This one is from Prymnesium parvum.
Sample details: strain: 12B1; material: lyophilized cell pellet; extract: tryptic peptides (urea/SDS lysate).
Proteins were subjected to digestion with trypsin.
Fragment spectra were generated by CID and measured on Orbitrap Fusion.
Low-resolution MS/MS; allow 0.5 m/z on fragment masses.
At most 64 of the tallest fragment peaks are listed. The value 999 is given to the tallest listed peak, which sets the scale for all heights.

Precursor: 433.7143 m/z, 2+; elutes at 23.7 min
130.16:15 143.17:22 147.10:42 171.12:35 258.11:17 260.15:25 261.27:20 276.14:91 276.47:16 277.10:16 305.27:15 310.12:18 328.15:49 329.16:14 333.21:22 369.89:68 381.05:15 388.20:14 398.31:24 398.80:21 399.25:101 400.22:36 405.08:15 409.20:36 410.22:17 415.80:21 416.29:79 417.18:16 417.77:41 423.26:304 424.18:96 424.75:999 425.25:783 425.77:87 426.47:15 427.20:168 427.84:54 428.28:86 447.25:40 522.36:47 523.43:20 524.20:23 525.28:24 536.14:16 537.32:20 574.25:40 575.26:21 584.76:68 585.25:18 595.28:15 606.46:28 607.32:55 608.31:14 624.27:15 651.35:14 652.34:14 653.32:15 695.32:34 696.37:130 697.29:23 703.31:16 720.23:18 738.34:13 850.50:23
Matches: {"QSEVFEK": "99%"}
Mods: none
Molecular formula: C38H59N9O14
Calculated monoisotopic mass: 865.4181 Da
Bond coverage: 5 of 6
Protein: Succinate--CoA ligase [ADP-forming] subunit beta, mitochondrial (AB1Y20_012621, A0AB34IL53)
Location: 249-255
Taxon: Prymnesium parvum
Precursor neutral mass: 865.414 Da
Residues whose order the peaks leave open: S2-E3
Ions assigned: 147.10 y1, 276.14 y2, 328.15 b3-NH3, 369.89 y6²⁺, 416.29 a4, 423.26 y3, 424.18 y3+i, 424.75 parent-H2O²⁺, 427.20 b4-NH3, 522.36 y4, 523.43 y4+i, 574.25 b5-NH3